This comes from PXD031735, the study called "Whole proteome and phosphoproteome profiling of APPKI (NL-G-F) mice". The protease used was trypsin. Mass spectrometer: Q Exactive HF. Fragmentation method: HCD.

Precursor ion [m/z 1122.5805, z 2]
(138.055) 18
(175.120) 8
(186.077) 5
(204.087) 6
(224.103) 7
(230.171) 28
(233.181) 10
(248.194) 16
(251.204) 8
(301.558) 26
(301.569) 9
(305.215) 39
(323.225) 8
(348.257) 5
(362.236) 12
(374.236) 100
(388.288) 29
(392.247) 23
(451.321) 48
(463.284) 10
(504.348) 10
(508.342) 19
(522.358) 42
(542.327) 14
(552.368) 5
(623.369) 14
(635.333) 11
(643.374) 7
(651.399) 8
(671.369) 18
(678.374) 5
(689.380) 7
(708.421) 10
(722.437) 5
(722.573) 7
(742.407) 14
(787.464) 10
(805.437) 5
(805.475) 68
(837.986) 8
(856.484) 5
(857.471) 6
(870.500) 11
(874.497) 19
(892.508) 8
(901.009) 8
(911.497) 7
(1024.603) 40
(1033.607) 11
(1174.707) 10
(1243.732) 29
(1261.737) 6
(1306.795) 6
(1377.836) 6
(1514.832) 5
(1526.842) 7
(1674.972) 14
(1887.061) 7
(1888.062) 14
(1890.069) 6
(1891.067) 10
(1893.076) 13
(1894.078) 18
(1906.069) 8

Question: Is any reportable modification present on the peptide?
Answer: Yes, list a TMTpro tag on the N-terminus, phosphorylation on S1, a TMTpro tag on K6, phosphorylation on S7 and a TMTpro tag on K12.

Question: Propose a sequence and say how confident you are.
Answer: {"(+304.21)-S(+79.97)PAEAK(+304.21)S(+79.97)PGEAK(+304.21)": "99%"}

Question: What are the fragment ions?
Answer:
  305.215 tag ion
  451.321 y1+
  504.348 y2-H2O+
  522.358 y2+
  542.327 b3-H3PO4+
  651.399 y3+
  671.369 b4-H3PO4+
  708.421 y4+
  742.407 b5-H3PO4+
  787.464 y5-H2O+
  805.475 y5+
  837.986 y11-H3PO4++
  874.497 y6-H3PO4+
  1174.707 b6-H3PO4+
  1306.795 y7-H3PO4+
  1377.836 y8-H3PO4+
  1674.972 y11-H3PO4+

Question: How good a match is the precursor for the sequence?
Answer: Taking 1122.5784 as the calculated m/z, the error equals +1.9 ppm.

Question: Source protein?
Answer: Neurofilament heavy polypeptide (Nefh, P19246), residues 535 to 546.

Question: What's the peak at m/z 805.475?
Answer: For m/z 805.475, the assignment is y5+: the last 5 residues (PGEAK), charge 1+.

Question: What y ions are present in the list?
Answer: y1, y2, y3, y4 and y5.